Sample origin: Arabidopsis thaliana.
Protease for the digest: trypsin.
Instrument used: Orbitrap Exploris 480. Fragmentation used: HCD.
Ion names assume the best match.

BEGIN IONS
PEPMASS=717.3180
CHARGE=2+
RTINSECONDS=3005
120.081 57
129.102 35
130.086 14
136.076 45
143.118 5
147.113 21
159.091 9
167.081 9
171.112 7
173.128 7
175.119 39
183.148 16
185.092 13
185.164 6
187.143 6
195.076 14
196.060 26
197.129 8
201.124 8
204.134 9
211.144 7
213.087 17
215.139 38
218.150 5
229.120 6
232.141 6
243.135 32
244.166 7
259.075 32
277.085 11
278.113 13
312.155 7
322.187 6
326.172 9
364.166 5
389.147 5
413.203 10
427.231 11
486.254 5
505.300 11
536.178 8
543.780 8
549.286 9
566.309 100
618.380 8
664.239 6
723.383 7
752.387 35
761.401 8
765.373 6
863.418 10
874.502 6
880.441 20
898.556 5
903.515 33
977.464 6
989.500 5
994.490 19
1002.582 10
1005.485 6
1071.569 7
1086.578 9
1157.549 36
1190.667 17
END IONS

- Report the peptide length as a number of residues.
  Its length is 10 residues.

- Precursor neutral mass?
  1432.621 Da. Working: subtract the proton mass 1.00728 from the m/z, then multiply by 2.

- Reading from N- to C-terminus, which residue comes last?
  R = arginine.

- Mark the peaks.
  y(1) 175.119
y(2) 322.187
y(4) 566.309
y(5) 752.387
y(6) 880.441
y(7) 994.490
y(8) 1157.549
b(2) 277.085
y(4)-NH3 549.286
y(6)-NH3 863.418
y(7)-NH3 977.464
b(2)-CH4SO 213.087
b(2)-H2O 259.075
b(4)-H2O 536.178
b(5)-H2O 664.239
internal YN 278.113
F immonium 120.081
Y immonium 136.076
W immonium 159.091

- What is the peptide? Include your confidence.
  EM(ox)YNQWPFFR 0.99
Looks chimeric with: IESTVGEVLSTIGK (2+, m/z 716.90): y(1) 147.113, y(2) 204.134, b(2) 243.135, y(5) 505.300, y(6) 618.380, y(9) 903.515, y(10) 1002.582, y(12) 1190.667